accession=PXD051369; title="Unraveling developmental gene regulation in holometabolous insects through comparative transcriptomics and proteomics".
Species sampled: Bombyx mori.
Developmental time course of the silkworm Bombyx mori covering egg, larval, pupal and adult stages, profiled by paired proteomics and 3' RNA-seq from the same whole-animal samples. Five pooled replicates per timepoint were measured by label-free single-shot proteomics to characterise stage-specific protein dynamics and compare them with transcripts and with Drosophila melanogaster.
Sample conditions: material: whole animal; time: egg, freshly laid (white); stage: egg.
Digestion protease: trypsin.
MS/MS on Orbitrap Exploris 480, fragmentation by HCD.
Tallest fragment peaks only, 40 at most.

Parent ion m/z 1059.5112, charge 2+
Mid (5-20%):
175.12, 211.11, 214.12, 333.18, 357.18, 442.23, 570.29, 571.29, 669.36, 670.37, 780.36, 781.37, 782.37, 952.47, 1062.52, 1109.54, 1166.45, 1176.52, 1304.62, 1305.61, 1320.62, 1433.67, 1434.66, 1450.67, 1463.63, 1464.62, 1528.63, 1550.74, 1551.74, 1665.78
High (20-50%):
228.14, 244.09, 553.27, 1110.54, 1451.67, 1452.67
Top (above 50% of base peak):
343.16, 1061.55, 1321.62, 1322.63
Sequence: VQDLNVEPDGTGLSC(cam)SLADK [0.90]
Modified residues: carbamidomethylation on C15
Monoisotopic mass: 2116.9947 Da
Mass error: +6.2 ppm
Backbone bonds with an ion: 7 of 19
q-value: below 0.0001
Protein: Peroxiredoxin-5 (732921, Q1HQ45)
Position in protein: 165-184
Order not shown by the fragments: V1-Q2, L4-N5, P8-L13, S14-L17, A18-K20
Labelled peaks: b2-NH3 = 211.11, b2 = 228.14, y3 = 333.18, b3 = 343.16, internal QDL = 357.18, internal DLNV = 442.23, b5-NH3 = 553.27, b5 = 570.29, b6 = 669.36, y7 = 780.36, y13 = 1320.62